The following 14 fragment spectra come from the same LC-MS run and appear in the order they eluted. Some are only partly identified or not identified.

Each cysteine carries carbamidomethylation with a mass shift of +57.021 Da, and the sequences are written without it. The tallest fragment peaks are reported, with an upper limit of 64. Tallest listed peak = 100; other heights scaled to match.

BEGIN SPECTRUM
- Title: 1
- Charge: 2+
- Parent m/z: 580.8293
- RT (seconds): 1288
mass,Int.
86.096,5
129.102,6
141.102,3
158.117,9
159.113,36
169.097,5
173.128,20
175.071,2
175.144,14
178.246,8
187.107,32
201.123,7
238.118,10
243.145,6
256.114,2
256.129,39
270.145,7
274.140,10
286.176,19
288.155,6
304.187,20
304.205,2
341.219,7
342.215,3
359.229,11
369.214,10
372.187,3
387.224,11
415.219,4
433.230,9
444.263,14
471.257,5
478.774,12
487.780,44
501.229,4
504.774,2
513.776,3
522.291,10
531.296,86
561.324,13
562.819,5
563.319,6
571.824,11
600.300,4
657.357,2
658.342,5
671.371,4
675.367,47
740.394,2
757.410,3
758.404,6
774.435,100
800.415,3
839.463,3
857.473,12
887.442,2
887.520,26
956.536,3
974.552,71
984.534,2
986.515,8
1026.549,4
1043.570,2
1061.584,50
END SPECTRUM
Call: VSSIVNKEE[+14.0157]K[+14.0157] (85%)
Modified residues: methylation on E9 and methylation on K10 | Monoisotopic mass: 1159.6449 Da | Precursor error: -0.7 ppm | Share of listed intensity explained: 87%
Interpreted peaks: 86.096 = imm L/I; 159.113 = a2; 169.097 = b2-H2O; 173.128 = int(SI-CO); 175.071 = int(SS); 187.107 = b2; 201.123 = int(SI); 243.145 = int(NK); 256.129 = b3-H2O; 270.145 = int(SSI-H2O); 274.140 = b3; 286.176 = y2-H2O; 288.155 = int(SSI); 304.187 = y2; 342.215 = int(VNK); 359.229 = a4; 369.214 = b4-H2O; 372.187 = int(NKE); 387.224 = b4; 415.219 = y3-H2O; 433.230 = y3; 444.263 = y7++; 471.257 = int(VNKE); 478.774 = y8-H2O++; 487.780 = y8++; 522.291 = y9-H2O++; 531.296 = y9++; 561.324 = y4; 571.824 = p-H2O++; 657.357 = y5-H2O; 658.342 = y5-NH3; 675.367 = y5; 757.410 = y6-NH3; 774.435 = y6; 839.463 = b8-H2O; 857.473 = b8; 887.520 = y7; 956.536 = y8-H2O; 974.552 = y8; 1043.570 = y9-H2O; 1061.584 = y9

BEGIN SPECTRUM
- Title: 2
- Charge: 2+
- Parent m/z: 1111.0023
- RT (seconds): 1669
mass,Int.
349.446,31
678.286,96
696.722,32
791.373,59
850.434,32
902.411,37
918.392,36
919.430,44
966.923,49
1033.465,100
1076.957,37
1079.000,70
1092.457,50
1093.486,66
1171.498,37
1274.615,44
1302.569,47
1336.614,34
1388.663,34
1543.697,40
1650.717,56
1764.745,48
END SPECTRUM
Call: SALNANDM[+15.9949]NK[+42.0106]ANQLCDQQK (90%)
Modified residues: oxidation on M8 and acetylation on K10 | Monoisotopic mass: 2219.9899 Da | Precursor error: +0.1 ppm | Share of listed intensity explained: 74%
Interpreted peaks: 678.286 = y5; 791.373 = y6; 902.411 = y7-NH3; 918.392 = y15++; 919.430 = y7; 966.923 = y16-NH3++; 1033.465 = y8; 1079.000 = p-CH4SO++; 1171.498 = b11-NH3; 1274.615 = y10; 1302.569 = b12; 1388.663 = y11; 1543.697 = b14; 1650.717 = y13; 1764.745 = y14

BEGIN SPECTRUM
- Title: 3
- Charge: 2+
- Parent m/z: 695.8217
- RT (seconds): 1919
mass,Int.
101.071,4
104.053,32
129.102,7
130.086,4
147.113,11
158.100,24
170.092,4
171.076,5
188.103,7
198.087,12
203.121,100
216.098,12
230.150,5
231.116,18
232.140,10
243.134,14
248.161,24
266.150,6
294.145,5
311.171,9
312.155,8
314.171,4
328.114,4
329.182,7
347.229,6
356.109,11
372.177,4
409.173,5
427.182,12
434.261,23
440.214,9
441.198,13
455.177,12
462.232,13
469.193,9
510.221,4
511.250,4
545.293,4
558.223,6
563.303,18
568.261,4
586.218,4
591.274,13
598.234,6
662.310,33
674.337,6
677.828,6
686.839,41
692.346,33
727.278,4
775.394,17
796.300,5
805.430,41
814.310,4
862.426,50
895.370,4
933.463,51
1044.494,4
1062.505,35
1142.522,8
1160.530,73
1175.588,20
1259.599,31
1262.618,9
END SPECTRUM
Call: MVN[-17.0265]EELEESVTK (70%)
Interpreted peaks: 104.053 = imm M; 129.102 = y1-H2O; 130.086 = y1-NH3; 147.113 = y1; 203.121 = a2; 230.150 = y2-H2O; 231.116 = b2; 243.134 = int(EL); 248.161 = y2; 347.229 = y3; 356.109 = int(N[-17.0265]EE); 372.177 = int(EEL); 434.261 = y4; 455.177 = int(VN[-17.0265]EE); 469.193 = int(N[-17.0265]EEL); 545.293 = y5-H2O; 558.223 = a5; 563.303 = y5; 586.218 = b5; 674.337 = y6-H2O; 692.346 = y6; 805.430 = y7; 1142.522 = y10-H2O; 1160.530 = y10; 1259.599 = y11

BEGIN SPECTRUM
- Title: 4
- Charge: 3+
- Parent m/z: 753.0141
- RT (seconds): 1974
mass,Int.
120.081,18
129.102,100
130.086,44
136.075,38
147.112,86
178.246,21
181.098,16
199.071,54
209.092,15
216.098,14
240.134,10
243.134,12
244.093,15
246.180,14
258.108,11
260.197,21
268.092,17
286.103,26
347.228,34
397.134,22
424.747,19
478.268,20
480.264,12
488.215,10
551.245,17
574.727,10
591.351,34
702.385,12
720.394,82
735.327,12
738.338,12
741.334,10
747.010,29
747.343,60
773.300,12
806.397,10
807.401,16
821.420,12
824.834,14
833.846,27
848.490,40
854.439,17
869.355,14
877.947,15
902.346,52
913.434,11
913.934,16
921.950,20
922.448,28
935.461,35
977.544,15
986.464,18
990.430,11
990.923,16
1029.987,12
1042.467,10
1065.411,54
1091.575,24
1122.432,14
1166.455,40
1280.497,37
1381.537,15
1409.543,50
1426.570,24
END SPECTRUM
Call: TN[-17.0265]SESDREYTNEKELMSLK (75%)
Interpreted peaks: 129.102 = y1-H2O; 130.086 = y1-NH3; 136.075 = imm Y; 147.112 = y1; 199.071 = b2; 216.098 = int(TN); 243.134 = int(EL); 244.093 = int(NE); 258.108 = a3; 260.197 = y2; 268.092 = b3-H2O; 286.103 = b3; 347.228 = y3; 397.134 = b4-H2O; 424.747 = y7++; 478.268 = y4; 480.264 = y8-H2O++; 574.727 = b10-H2O++; 591.351 = y5; 702.385 = y6-H2O; 720.394 = y6; 747.010 = p-H2O+++; 747.343 = p-NH3+++; 773.300 = b7; 824.834 = b14-H2O++; 833.846 = b14++; 848.490 = y7; 902.346 = b8; 913.434 = y15-NH3++; 913.934 = y15-NH3++ isotope; 921.950 = y15++; 922.448 = y15++ isotope; 986.464 = y16++; 1029.987 = y17++; 1065.411 = b9; 1091.575 = y9; 1166.455 = b10; 1280.497 = b11; 1409.543 = b12

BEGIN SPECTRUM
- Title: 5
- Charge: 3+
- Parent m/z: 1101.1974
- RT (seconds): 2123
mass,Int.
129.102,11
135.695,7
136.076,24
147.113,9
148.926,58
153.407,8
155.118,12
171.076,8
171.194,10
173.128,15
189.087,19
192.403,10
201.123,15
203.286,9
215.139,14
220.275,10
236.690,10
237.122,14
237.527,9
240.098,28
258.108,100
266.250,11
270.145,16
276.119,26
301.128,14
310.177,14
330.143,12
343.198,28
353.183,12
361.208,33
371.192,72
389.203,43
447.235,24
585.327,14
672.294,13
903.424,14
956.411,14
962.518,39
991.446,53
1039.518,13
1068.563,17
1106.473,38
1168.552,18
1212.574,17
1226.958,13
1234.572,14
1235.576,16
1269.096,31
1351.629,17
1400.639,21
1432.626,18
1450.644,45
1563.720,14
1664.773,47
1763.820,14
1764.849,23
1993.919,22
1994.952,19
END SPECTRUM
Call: TSSIITYNSGNAVETVTISEKDGQE[+14.0157]TDHYK (65%); alternatively TSSIITYNSGNAVETVTISEKDGQETD[+14.0157]HYK (20%)
The peaks do not settle the modification site.
Interpreted peaks under the best match: 129.102 = y1-H2O; 136.076 = imm Y; 147.113 = y1; 171.076 = b2-H2O; 173.128 = int(SI-CO); 189.087 = b2; 201.123 = int(SI); 215.139 = int(IT); 258.108 = b3-H2O; 276.119 = b3; 301.128 = int(HY); 310.177 = y2; 361.208 = a4; 371.192 = b4-H2O; 389.203 = b4; 447.235 = y3; 585.327 = b6-H2O; 991.446 = y8; 1106.473 = y9; 1234.572 = y10; 1235.576 = y10 isotope; 1400.639 = y25++; 1432.626 = y12-H2O; 1450.644 = y12; 1563.720 = y13; 1664.773 = y14; 1993.919 = y17

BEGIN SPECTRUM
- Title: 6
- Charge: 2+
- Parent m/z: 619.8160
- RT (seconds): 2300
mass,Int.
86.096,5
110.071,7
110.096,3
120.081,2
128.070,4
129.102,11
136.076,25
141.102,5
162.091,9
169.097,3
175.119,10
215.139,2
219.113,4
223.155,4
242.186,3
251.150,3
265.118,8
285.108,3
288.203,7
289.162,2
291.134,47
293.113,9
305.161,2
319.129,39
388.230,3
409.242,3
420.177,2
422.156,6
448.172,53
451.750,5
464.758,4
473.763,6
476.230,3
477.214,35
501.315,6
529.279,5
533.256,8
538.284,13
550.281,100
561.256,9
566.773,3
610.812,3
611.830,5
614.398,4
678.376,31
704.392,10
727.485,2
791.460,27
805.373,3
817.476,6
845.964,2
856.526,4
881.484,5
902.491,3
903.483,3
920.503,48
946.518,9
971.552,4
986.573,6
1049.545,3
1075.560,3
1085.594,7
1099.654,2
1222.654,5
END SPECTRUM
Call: unassigned

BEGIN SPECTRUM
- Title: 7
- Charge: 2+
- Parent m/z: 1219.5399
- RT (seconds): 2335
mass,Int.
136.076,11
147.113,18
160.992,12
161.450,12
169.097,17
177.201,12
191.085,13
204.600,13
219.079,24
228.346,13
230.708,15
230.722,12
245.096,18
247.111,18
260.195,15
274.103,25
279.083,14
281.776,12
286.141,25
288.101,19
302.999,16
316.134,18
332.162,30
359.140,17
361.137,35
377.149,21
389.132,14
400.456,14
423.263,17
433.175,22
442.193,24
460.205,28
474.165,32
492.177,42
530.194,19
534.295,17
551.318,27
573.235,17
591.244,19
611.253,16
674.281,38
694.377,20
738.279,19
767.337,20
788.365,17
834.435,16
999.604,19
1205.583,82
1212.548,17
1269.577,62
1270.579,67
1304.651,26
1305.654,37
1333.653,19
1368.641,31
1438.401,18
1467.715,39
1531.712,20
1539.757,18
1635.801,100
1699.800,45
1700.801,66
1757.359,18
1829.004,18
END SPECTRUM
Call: MSSADVM[+15.9949]PAYVGGNETMEQYLK as its M+1 isotope (99%)
Modified residues: oxidation on M7 | Monoisotopic mass: 2436.0647 Da | Share of listed intensity explained: 52% | Protein match: Cytochrome C biogenesis protein (CTM50_07110, A0A2D3NDR3)
Interpreted peaks: 136.076 = imm Y; 147.113 = y1; 191.085 = a2; 219.079 = b2; 260.195 = y2; 274.103 = int(SAD); 286.141 = int(ADV); 288.101 = b3-H2O; 316.134 = int(M[+15.9949]PA); 332.162 = int(PAY); 359.140 = b4-H2O; 361.137 = int(SSAD); 377.149 = b4; 423.263 = y3; 433.175 = int(ADVM[+15.9949]); 474.165 = b5-H2O; 492.177 = b5; 534.295 = y4-NH3; 551.318 = y4; 573.235 = b6-H2O; 591.244 = b6; 674.281 = b7-CH4SO; 738.279 = b7; 1212.548 = y10; 1269.577 = y11; 1270.579 = y11 isotope; 1368.641 = y12; 1531.712 = y13; 1699.800 = y15; 1700.801 = y15 isotope

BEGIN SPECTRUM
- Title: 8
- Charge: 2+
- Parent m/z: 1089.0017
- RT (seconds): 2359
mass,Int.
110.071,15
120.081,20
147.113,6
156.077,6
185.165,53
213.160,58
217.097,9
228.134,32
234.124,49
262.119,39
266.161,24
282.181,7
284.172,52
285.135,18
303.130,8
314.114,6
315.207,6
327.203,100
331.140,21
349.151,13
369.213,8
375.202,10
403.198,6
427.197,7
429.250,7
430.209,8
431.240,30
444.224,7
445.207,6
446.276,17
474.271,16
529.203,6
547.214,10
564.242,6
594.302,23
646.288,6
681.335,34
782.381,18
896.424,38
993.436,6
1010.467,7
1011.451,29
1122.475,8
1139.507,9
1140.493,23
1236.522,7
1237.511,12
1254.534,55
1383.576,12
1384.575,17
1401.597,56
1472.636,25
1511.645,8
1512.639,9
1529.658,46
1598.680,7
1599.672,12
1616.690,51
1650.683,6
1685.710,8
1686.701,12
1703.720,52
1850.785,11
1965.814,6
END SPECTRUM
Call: VLNFSSGAFNEN[+0.9840]NTSYFHK (95%)
Modified residues: deamidation on N12 | Monoisotopic mass: 2175.9861 Da | Precursor error: +1.2 ppm | Share of listed intensity explained: 89%
Interpreted peaks: 110.071 = imm H; 120.081 = imm F; 147.113 = y1; 185.165 = a2; 213.160 = b2; 228.134 = int(LN); 234.124 = int(NF-CO); 262.119 = int(NF); 266.161 = y2-H2O; 284.172 = y2; 285.135 = int(FH); 303.130 = int(NTS); 327.203 = b3; 331.140 = int(NFS-H2O); 349.151 = int(NFS); 375.202 = int(LNF); 431.240 = y3; 446.276 = a4; 474.271 = b4; 594.302 = y4; 681.335 = y5; 782.381 = y6; 896.424 = y7; 993.436 = y8-H2O; 1011.451 = y8; 1122.475 = y9-H2O; 1140.493 = y9; 1236.522 = y10-H2O; 1237.511 = y10-NH3; 1254.534 = y10; 1383.576 = y11-H2O; 1384.575 = y11-NH3; 1401.597 = y11; 1472.636 = y12; 1511.645 = y13-H2O; 1512.639 = y13-NH3; 1529.658 = y13; 1598.680 = y14-H2O; 1599.672 = y14-NH3; 1616.690 = y14; 1685.710 = y15-H2O; 1686.701 = y15-NH3; 1703.720 = y15; 1850.785 = y16

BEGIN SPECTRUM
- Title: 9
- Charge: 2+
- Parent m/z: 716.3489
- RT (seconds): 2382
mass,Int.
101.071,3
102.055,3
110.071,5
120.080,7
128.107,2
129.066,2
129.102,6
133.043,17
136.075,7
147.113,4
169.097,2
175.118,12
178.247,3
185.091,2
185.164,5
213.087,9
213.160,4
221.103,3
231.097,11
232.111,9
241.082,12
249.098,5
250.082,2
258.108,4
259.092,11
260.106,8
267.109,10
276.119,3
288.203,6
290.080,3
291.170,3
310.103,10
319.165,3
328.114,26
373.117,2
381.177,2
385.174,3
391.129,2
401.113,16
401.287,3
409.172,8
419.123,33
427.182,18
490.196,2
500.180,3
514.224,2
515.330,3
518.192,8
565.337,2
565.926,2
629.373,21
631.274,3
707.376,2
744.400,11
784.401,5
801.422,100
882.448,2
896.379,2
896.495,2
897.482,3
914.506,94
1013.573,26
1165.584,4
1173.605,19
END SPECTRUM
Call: [+42.0106]-SECVIGDNNIIR (80%)
Interpreted peaks: 102.055 = a1; 133.043 = imm C(cam); 175.118 = y1; 185.164 = int(VI-CO); 213.160 = int(VI); 231.097 = a2; 232.111 = int(CV-CO); 241.082 = b2-H2O; 259.092 = b2; 260.106 = int(CV); 288.203 = y2; 290.080 = int(EC); 391.129 = a3; 401.113 = b3-H2O; 401.287 = y3; 419.123 = b3; 490.196 = a4; 500.180 = b4-H2O; 515.330 = y4; 518.192 = b4; 629.373 = y5; 631.274 = b5; 744.400 = y6; 784.401 = y7-NH3; 801.422 = y7; 896.495 = y8-H2O; 897.482 = y8-NH3; 914.506 = y8; 1013.573 = y9; 1173.605 = y10

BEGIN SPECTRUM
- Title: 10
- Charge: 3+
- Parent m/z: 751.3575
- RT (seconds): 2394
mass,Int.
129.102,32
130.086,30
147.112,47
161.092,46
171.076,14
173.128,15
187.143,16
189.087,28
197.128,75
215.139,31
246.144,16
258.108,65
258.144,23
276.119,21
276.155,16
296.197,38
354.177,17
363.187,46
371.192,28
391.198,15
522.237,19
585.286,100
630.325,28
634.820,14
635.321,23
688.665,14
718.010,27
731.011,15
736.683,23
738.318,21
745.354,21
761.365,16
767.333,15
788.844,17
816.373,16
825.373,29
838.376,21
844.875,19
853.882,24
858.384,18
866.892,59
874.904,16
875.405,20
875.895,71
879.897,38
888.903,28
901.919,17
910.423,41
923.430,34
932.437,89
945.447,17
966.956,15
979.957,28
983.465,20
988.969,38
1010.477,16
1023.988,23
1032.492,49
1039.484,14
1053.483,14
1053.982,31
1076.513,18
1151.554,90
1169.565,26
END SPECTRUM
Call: TSSIITYNSGNAVETVTISEK with a calcium ion in place of two protons (+37.947 Da); the site is not settled (40%)
Interpreted peaks: 129.102 = y1-H2O; 130.086 = y1-NH3; 147.112 = y1; 161.092 = a2; 171.076 = b2-H2O; 187.143 = int(IT-CO); 189.087 = b2; 197.128 = int(IT-H2O); 215.139 = int(IT); 258.108 = b3-H2O; 258.144 = y2-H2O; 276.119 = b3; 276.155 = y2; 363.187 = y3; 371.192 = b4-H2O; 688.665 = y19+++; 745.354 = p-H2O+++; 816.373 = y15-H2O++; 825.373 = y15++; 866.892 = y16-H2O++; 875.895 = y16++; 923.430 = y17-H2O++; 932.437 = y17++; 988.969 = y18++; 1023.988 = y19-NH3++; 1032.492 = y19++

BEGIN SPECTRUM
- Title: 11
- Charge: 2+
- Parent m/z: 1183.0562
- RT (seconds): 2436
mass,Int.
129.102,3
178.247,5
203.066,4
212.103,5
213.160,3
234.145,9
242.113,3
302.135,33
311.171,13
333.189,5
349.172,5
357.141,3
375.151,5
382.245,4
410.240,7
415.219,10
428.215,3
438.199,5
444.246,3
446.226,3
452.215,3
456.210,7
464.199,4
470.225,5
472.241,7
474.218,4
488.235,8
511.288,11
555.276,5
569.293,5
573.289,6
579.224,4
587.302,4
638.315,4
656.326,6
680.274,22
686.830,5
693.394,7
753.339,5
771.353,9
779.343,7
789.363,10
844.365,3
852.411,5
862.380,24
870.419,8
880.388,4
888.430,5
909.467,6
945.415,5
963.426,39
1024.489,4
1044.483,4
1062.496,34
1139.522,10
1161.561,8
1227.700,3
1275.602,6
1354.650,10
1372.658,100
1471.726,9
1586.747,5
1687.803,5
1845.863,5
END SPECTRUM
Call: unassigned

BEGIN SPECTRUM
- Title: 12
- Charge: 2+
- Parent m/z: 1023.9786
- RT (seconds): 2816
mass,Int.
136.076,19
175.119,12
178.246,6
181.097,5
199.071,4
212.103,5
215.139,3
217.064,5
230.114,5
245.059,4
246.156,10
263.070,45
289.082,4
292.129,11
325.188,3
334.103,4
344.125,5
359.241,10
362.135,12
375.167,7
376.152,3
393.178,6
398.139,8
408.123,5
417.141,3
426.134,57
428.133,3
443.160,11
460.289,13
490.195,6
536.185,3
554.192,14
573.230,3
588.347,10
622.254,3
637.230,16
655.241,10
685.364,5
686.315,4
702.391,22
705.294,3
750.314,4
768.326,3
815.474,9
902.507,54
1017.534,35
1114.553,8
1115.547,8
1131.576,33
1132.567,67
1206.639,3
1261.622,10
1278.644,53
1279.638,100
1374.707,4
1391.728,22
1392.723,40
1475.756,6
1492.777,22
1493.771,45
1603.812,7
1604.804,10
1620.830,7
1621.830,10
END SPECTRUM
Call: M[+15.9949]DYQTLFN[+0.9840]DSINQTLAR (75%); alternatively M[+15.9949]DYQTLFNDSINQTLAR as its M+1 isotope (25%)
A deamidated peptide is hard to tell from a heavier isotope of the unmodified one.
Interpreted peaks under the best match: 136.076 = imm Y; 175.119 = y1; 199.071 = b2-CH4SO; 212.103 = int(QT-H2O); 215.139 = int(TL); 230.114 = int(QT); 245.059 = b2-H2O; 246.156 = y2; 263.070 = b2; 292.129 = int(YQ); 359.241 = y3; 362.135 = b3-CH4SO; 375.167 = int(YQT-H2O); 393.178 = int(YQT); 398.139 = a3; 408.123 = b3-H2O; 426.134 = b3; 460.289 = y4; 490.195 = b4-CH4SO; 536.185 = b4-H2O; 554.192 = b4; 588.347 = y5; 637.230 = b5-H2O; 655.241 = b5; 685.364 = y6-NH3; 702.391 = y6; 750.314 = b6-H2O; 768.326 = b6; 815.474 = y7; 902.507 = y8; 1017.534 = y9; 1114.553 = y10-H2O; 1115.547 = y10-H2O isotope; 1132.567 = y10; 1261.622 = y11-H2O; 1279.638 = y11; 1374.707 = y12-H2O; 1392.723 = y12; 1475.756 = y13-H2O; 1493.771 = y13; 1603.812 = y14-H2O; 1604.804 = y14-NH3; 1621.830 = y14

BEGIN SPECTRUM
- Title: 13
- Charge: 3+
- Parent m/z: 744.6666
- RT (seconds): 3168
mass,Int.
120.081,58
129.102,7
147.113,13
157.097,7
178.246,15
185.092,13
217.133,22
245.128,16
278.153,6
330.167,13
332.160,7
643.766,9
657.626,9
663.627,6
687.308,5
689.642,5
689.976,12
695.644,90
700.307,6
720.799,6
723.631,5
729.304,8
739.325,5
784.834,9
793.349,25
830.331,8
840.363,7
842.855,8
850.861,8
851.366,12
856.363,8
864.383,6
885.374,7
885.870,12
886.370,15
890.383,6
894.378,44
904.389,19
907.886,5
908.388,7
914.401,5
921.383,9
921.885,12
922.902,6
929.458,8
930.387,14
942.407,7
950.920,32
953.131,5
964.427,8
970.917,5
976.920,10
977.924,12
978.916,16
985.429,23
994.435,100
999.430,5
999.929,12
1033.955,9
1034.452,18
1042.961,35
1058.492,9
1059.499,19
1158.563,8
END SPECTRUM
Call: none found

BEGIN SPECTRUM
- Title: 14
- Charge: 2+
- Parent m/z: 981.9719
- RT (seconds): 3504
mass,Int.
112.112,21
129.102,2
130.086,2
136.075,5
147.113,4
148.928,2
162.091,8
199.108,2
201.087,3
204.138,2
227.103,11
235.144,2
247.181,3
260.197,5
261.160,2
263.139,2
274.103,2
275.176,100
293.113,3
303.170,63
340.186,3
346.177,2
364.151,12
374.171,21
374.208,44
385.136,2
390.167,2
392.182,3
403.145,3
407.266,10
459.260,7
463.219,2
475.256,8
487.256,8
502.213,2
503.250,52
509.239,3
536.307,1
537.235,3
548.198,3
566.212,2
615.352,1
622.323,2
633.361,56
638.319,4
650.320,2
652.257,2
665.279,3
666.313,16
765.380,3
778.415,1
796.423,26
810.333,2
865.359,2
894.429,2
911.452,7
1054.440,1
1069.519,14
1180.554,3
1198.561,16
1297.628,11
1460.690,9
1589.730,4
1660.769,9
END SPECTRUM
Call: [+26.0157]-YLAEYVESADYPEFIK (90%)
Modified residues: an acetaldehyde adduct on the N-terminus | Monoisotopic mass: 1961.9299 Da | Precursor error: -0.3 ppm | Share of listed intensity explained: 90%
Interpreted peaks: 129.102 = y1-H2O; 130.086 = y1-NH3; 136.075 = imm Y; 147.113 = y1; 162.091 = a1; 199.108 = int(PE-CO); 201.087 = int(AE); 227.103 = int(PE); 235.144 = int(YV-CO); 260.197 = y2; 261.160 = int(FI); 263.139 = int(YV); 274.103 = int(SAD); 275.176 = a2; 293.113 = int(EY); 303.170 = b2; 364.151 = int(AEY); 374.171 = int(PEF); 374.208 = b3; 390.167 = int(YPE); 392.182 = int(EYV); 403.145 = int(ESAD); 407.266 = y3; 463.219 = int(AEYV); 475.256 = a4; 487.256 = int(PEFI); 503.250 = b4; 536.307 = y4; 537.235 = int(YPEF); 615.352 = y5-H2O; 633.361 = y5; 638.319 = a5; 666.313 = b5; 765.380 = b6; 778.415 = y6-H2O; 796.423 = y6; 894.429 = b7; 911.452 = y7; 1069.519 = y9; 1180.554 = y10-H2O; 1198.561 = y10; 1297.628 = y11; 1460.690 = y12; 1589.730 = y13; 1660.769 = y14

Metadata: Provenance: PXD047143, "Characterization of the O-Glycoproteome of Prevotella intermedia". The biological material was derived from Prevotella intermedia ATCC 25611 = DSM 20706. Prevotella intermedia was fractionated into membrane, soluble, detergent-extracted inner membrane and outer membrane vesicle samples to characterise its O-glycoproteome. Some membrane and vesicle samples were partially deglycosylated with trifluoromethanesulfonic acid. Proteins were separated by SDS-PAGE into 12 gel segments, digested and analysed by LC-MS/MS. Conditions of this sample: strain: ATCC 25611. Protease for the digest: trypsin. Data were collected on Orbitrap Fusion Lumos.